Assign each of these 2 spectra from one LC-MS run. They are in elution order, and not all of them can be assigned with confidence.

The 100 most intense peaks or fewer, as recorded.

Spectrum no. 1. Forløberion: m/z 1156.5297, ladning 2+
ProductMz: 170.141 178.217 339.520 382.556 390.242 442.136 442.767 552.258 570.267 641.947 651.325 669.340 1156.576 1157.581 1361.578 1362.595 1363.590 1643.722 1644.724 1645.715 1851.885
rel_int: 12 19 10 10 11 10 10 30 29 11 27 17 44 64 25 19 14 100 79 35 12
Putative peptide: no peptide assigned

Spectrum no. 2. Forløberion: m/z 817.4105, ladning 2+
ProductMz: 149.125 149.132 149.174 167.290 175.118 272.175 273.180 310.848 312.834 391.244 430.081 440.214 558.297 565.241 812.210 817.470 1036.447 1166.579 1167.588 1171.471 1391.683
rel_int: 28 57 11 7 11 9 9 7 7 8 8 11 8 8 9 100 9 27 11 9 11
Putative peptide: none found

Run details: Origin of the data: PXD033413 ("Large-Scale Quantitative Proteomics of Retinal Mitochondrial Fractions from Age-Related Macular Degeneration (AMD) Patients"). In terms of species, the sample is from Homo sapiens. Recorded for this sample: material: retinal pigment epithelium, organelle-enriched fraction; clinical group: no AMD (Minnesota Grading System stage 1). The proteins were cleaved with trypsin. These spectra were measured on Orbitrap Fusion Lumos.